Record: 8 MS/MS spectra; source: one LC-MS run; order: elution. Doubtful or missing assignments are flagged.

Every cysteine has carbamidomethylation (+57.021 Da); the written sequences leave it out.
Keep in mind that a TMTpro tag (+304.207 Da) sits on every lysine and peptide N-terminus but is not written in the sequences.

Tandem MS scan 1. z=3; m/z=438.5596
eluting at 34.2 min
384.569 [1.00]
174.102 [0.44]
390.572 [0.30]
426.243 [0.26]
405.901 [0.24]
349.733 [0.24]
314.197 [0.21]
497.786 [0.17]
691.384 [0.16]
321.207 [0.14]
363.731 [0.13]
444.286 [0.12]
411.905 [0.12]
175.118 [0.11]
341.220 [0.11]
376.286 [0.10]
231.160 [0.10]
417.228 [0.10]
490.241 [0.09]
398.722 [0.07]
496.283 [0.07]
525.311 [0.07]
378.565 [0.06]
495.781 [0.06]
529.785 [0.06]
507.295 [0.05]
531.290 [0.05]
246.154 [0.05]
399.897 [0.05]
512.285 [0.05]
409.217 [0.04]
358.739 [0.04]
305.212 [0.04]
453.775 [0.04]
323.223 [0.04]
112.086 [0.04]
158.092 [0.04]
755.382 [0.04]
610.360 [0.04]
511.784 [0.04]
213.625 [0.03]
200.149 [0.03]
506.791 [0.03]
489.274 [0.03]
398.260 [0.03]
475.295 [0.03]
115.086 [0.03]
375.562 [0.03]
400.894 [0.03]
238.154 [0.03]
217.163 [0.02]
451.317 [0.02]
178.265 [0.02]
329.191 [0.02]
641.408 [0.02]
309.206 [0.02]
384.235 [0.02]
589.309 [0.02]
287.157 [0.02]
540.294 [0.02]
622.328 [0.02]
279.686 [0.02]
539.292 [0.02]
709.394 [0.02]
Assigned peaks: y1 at 175.118, y2 at 246.154, y4 at 490.241, y5 at 589.309, b1^2 at 231.160, b2^2 at 279.686, y1-NH3 at 158.092, y3-CH4SO at 329.191, y4-CH4SO at 426.243, y5-CH4SO at 525.311, y7-H3PO4 at 755.382, b3-H3PO4^2 at 314.197, b4-H3PO4^2 at 363.731, precursor-H3PO4^3 at 405.901, precursor-CH4SO^3 at 417.228, R-NH3 immonium at 112.086, tag ion at 305.212
Potential peptides:
1) RPS[Phospho]VPM[Oxidation]AR: 99%
Precursor mass error: -5.9 ppm; Matched intensity: 27%; Backbone bonds with an ion: 6 of 7; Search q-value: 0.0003

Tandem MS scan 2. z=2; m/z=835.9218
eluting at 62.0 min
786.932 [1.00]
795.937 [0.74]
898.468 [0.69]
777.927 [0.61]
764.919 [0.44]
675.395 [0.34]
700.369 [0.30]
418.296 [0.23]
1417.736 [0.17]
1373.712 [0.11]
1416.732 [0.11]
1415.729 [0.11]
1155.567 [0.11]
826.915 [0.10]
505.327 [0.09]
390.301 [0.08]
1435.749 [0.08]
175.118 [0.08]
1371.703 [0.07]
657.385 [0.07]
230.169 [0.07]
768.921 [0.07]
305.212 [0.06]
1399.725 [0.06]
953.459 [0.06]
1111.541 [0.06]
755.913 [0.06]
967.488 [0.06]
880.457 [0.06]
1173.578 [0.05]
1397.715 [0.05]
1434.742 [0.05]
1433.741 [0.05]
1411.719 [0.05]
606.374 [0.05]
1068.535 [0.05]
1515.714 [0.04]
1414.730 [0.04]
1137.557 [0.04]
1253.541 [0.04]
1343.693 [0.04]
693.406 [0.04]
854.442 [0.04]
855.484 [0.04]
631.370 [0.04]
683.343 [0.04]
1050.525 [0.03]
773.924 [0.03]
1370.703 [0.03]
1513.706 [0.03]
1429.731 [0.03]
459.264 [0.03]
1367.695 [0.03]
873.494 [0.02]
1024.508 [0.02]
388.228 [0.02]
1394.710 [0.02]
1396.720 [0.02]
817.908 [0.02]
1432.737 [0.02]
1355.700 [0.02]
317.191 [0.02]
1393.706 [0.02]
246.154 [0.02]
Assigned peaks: y1 at 175.118, y2 at 246.154, y3 at 317.191, y4 at 388.228, y5 at 459.264, y8 at 700.369, y10 at 898.468, y13 at 1253.541, b1 at 418.296, b2 at 505.327, b3 at 606.374, y8-NH3 at 683.343, y10-H2O at 880.457, y11-H3PO4 at 967.488, y13-H3PO4 at 1155.567, b4-H3PO4 at 675.395, b6-H3PO4 at 873.494, b6-H2O at 953.459, a1 at 390.301, precursor-H3PO4^2 at 786.932, precursor-H2O^2 at 826.915, tag ion at 305.212
Potential peptides:
1) LSTS[Phospho]PTPGSAAAAR: 99%
Precursor mass error: -4.2 ppm; Matched intensity: 48%; Backbone bonds with an ion: 10 of 13

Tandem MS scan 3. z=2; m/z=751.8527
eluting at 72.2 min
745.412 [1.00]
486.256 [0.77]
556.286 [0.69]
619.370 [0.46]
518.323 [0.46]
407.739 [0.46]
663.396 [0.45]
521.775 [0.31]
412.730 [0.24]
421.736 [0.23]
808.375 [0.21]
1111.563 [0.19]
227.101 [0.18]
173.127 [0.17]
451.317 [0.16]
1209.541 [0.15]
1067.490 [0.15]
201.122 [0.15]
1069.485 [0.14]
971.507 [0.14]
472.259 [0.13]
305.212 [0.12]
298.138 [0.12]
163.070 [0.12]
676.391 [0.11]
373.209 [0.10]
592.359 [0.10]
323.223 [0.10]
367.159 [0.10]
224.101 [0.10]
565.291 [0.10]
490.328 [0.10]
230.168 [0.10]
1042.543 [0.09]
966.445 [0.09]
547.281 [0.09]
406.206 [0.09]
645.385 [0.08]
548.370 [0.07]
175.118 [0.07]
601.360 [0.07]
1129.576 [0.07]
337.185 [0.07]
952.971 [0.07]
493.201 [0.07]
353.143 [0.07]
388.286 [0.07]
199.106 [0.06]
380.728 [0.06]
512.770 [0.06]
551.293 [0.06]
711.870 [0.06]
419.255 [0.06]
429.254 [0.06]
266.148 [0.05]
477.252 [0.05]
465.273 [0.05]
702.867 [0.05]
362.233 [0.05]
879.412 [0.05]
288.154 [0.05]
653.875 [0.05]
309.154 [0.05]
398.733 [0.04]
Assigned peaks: y2 at 163.070, b1 at 362.233, b2 at 419.255, b3 at 518.323, b4 at 619.370, b5 at 676.391, b8 at 1069.485, b4-H2O at 601.360, b6-H3PO4 at 745.412, b8-H3PO4 at 971.507, b9-H3PO4 at 1042.543, b10-H3PO4 at 1129.576, b10-H2O at 1209.541, a3 at 490.328, precursor-H3PO4^2 at 702.867, int(SIS) at 288.154, int(PEA) at 298.138, tag ion at 305.212
Potential peptides:
1) GGVTGS[Phospho]PEASISG: 99%
Precursor mass error: -5.2 ppm; Matched intensity: 33%; Backbone bonds with an ion: 7 of 12; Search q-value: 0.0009

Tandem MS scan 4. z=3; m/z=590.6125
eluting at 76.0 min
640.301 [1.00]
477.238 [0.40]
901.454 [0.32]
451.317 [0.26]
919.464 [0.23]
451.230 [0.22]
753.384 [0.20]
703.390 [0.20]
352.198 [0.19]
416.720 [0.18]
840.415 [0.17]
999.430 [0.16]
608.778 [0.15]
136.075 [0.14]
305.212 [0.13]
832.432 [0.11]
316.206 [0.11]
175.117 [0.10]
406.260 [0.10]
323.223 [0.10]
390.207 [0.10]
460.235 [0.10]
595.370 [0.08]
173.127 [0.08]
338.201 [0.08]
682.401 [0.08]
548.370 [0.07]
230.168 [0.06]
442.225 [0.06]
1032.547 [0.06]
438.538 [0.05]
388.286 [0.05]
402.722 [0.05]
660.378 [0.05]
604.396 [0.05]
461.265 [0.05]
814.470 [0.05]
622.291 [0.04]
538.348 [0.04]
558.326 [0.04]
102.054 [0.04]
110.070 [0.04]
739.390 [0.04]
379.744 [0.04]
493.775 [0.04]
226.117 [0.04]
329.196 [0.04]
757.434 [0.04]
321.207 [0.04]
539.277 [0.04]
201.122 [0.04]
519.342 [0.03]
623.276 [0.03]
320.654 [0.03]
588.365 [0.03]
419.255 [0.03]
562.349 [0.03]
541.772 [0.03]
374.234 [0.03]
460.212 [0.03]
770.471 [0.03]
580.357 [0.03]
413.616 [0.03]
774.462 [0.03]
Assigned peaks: y1 at 175.117, y3 at 390.207, y4 at 477.238, y5 at 640.301, y5^2 at 320.654, y6 at 753.384, y7 at 840.415, b1 at 406.260, b2 at 519.342, y4-NH3 at 460.212, y5-H2O at 622.291, y5-NH3 at 623.276, b3-H3PO4 at 588.365, b4-H3PO4 at 703.390, b5-H3PO4 at 832.432, b6-H3PO4 at 919.464, b6-H2O at 999.430, b7-H3PO4 at 1032.547, int(SI-CO) at 173.127, int(SI) at 201.122, E immonium at 102.054, Y immonium at 136.075, tag ion at 305.212
Potential peptides:
1) TLS[Phospho]DESIYSSQR: 98%
Precursor mass error: -2.7 ppm; Matched intensity: 53%; Backbone bonds with an ion: 8 of 11; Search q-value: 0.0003

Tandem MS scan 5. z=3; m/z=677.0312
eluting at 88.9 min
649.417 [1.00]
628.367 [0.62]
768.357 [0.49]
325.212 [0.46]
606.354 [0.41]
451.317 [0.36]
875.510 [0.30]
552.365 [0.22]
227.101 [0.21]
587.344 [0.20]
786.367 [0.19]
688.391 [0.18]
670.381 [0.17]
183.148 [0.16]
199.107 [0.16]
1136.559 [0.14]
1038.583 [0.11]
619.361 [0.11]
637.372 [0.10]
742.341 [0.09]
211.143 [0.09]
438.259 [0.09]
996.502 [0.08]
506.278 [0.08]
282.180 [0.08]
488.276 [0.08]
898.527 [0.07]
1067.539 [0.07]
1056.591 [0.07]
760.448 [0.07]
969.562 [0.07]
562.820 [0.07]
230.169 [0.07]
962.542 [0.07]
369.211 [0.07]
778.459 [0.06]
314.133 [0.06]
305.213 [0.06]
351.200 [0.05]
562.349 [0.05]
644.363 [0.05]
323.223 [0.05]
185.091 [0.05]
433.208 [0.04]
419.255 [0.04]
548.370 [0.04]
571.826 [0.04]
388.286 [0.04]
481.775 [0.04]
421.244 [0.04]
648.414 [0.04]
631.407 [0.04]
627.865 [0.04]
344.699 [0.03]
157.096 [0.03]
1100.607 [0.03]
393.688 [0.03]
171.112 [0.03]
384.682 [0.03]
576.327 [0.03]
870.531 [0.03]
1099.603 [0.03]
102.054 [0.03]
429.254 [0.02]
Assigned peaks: y1 at 451.317, y2 at 552.365, y3 at 649.417, y3^2 at 325.212, y4 at 778.459, y5 at 875.510, y5^2 at 438.259, y6 at 962.542, y6^2 at 481.775, b1 at 419.255, b4 at 786.367, b6 at 996.502, b7 at 1067.539, y3-H2O at 631.407, y4-H2O at 760.448, y5-H2O^2 at 429.254, b2-H3PO4 at 488.276, b3-H3PO4 at 587.344, b4-H3PO4 at 688.391, b4-H2O at 768.357, b6-H3PO4 at 898.527, b7-H3PO4 at 969.562, b8-H3PO4 at 1056.591, b8-H2O at 1136.559, int(SP-CO) at 157.096, int(TP-CO) at 171.112, int(PL-CO) at 183.148, int(SP) at 185.091, int(TP) at 199.107, int(PL) at 211.143, int(PE) at 227.101, int(PLA) at 282.180, int(SPE) at 314.133, int(PLAS) at 369.211, E immonium at 102.054, tag ion at 305.213
Potential peptides:
1) NS[Phospho]VTPLASPEPTK: 90%
2) NSVT[Phospho]PLASPEPTK: 5%
Precursor mass error: -3.5 ppm; Matched intensity: 68%; Backbone bonds with an ion: 9 of 12; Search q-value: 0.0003

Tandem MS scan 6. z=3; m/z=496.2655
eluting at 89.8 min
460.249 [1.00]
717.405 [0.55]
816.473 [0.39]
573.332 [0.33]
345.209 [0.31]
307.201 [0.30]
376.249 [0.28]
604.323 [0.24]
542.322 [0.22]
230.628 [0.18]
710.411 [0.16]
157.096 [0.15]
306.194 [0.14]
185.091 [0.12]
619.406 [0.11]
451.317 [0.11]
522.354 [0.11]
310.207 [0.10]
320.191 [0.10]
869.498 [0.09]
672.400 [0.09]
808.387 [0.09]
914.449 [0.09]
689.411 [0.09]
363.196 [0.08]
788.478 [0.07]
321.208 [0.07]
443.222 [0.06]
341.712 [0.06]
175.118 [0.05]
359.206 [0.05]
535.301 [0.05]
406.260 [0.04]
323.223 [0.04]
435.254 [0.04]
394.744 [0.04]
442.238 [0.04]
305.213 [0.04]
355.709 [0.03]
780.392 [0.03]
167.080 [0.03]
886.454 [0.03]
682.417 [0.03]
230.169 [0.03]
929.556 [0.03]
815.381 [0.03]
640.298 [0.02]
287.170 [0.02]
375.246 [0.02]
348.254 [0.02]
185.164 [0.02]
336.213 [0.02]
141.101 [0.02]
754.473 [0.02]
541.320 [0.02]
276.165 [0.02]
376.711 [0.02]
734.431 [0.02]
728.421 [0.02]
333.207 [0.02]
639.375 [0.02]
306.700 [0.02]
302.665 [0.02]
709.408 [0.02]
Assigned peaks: y1 at 175.118, y2 at 276.165, y3 at 363.196, y4 at 460.249, y4^2 at 230.628, y5 at 573.332, y5^2 at 287.170, y6 at 672.400, b1 at 406.260, b2 at 535.301, b4 at 815.381, b5 at 914.449, y4-H2O at 442.238, y4-NH3 at 443.222, b3-H3PO4 at 604.323, b4-H3PO4 at 717.405, b5-H3PO4 at 816.473, b6-H3PO4 at 929.556, a5 at 886.454, int(PS-CO) at 157.096, int(PS-H2O) at 167.080, int(PS) at 185.091, tag ion at 305.213
Potential peptides:
1) TES[Phospho]LVIPSTR: 99%
Precursor mass error: -1.2 ppm; Matched intensity: 55%; Backbone bonds with an ion: 8 of 9; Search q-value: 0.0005

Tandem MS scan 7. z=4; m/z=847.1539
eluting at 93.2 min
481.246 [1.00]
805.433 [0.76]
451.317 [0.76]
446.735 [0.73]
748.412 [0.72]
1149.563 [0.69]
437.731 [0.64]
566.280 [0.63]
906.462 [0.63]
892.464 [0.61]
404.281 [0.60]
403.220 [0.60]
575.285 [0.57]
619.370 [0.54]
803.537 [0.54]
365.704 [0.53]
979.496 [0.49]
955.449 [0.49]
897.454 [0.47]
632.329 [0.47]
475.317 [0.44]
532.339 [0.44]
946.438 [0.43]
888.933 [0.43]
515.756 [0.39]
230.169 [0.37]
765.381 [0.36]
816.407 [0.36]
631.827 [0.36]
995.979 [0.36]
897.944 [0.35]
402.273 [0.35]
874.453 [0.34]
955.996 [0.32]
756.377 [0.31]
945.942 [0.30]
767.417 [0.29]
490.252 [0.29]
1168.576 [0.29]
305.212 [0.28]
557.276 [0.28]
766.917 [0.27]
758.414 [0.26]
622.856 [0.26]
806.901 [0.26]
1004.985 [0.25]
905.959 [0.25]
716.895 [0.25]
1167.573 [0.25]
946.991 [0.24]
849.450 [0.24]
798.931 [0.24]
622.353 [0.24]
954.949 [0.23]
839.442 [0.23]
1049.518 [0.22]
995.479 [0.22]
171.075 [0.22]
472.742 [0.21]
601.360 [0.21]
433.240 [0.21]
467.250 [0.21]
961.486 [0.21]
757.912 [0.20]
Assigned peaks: y1 at 451.317, y4 at 803.537, y4^2 at 402.273, b1 at 404.281, b2 at 475.317, b3 at 532.339, b4 at 619.370, b5 at 748.412, b6 at 805.433, b7 at 892.464, b8 at 979.496, b10 at 1167.573, y12-H3PO4^2 at 765.381, y15-H3PO4^2 at 954.949, b4-H2O at 601.360, b7-H2O at 874.453, b8-H2O at 961.486, b10-H2O at 1149.563, tag ion at 305.212, y15-H3PO4^2 isotope at 955.449, b10 isotope at 1168.576
Potential peptides:
1) VAGSEGSSSTLVDYTSTS[Phospho]STGGS[Phospho]PVRK: 15%
2) VAGSEGSSSTLVDYTSTSS[Phospho]TGGS[Phospho]PVRK: 10%
3) VAGSEGSSSTLVDYTST[Phospho]SSTGGS[Phospho]PVRK: 10%
4) VAGSEGSSSTLVDYTS[Phospho]TSSTGGS[Phospho]PVRK: 10%
5) another sequence or form: 55%

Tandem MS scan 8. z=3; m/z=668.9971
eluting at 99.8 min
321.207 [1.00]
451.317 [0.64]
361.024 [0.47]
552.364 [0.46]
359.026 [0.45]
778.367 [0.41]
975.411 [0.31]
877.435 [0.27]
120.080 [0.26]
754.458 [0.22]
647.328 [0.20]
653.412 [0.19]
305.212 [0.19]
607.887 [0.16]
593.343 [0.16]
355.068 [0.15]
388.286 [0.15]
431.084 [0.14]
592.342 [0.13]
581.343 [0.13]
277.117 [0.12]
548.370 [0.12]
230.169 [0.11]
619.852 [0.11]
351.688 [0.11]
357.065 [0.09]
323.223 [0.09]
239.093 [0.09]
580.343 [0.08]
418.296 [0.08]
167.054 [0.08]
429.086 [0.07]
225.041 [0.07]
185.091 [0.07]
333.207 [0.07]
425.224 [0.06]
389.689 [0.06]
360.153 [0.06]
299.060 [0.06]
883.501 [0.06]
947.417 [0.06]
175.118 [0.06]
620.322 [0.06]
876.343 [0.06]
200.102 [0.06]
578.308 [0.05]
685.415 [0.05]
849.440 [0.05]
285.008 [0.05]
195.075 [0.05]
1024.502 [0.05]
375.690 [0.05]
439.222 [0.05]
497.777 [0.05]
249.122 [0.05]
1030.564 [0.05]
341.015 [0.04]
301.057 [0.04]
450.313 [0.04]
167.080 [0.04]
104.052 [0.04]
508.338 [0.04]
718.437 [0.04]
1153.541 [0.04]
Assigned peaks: y1 at 451.317, y2 at 552.364, y3 at 653.412, y4 at 754.458, y5 at 883.501, y6 at 1030.564, b3 at 578.308, b5 at 876.343, b6 at 975.411, b4-H3PO4 at 647.328, b5-H3PO4 at 778.367, b6-H3PO4 at 877.435, b7-H3PO4 at 1024.502, b8-H3PO4 at 1153.541, a6 at 947.417, M immonium at 104.052, F immonium at 120.080, tag ion at 305.212
Potential peptides:
1) GSES[Phospho]MVFETTTK: 98%
Precursor mass error: -3.9 ppm; Matched intensity: 40%; Backbone bonds with an ion: 8 of 11; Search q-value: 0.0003

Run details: Sample conditions: fraction: 6. Proteolysis: trypsin. The data were collected using HCD fragmentation.